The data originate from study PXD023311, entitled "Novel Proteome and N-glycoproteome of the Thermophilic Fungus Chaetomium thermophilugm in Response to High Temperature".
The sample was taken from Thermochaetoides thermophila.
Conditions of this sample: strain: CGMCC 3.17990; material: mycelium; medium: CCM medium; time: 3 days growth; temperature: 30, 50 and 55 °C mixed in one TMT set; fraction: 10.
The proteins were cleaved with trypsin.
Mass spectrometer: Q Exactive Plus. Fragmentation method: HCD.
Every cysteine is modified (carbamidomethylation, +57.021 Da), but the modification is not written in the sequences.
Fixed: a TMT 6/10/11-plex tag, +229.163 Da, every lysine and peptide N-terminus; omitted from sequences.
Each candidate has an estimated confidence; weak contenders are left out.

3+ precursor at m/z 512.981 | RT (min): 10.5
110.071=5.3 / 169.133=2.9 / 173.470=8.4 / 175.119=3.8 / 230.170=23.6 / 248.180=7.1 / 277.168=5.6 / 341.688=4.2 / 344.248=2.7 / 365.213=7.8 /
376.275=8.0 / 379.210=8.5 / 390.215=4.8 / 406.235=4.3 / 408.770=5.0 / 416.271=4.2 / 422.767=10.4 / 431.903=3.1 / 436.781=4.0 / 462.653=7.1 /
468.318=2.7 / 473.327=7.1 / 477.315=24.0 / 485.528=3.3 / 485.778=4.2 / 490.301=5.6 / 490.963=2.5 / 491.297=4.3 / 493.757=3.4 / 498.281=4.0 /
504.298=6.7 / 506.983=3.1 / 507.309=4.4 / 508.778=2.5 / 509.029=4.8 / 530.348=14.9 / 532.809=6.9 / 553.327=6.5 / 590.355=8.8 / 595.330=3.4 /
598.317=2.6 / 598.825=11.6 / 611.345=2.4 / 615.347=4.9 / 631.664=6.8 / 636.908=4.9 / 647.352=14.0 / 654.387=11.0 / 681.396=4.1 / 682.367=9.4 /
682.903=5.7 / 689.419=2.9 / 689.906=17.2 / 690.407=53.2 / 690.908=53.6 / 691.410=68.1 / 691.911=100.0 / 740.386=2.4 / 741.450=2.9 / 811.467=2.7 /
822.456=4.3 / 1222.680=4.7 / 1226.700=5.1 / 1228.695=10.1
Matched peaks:
mz,ion
376.275,y1 +K
473.327,y2 +P
530.348,y3 +G
822.456,y5 +EY
590.355,y6 2+ +K
422.767,b3 2+ +QKE
504.298,b4 2+ +Y
532.809,b5 2+ +G
506.983,precursor-H2O 3+
507.309,precursor-NH3 3+
230.170,tag ion
Candidate: QKEYGPK (prob. 90%)
Mods: only the fixed ones
Molecular formula: C62[13C]12H120N13[15N]3O18
Calculated monoisotopic mass: 1535.9280 Da
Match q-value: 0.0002
Protein match: non-specific serine/threonine protein kinase (CTHT_0023350, G0S4S4)
Position in protein: 739-745
Protein's organism: Chaetomium thermophilum
Stretches of unproven order: none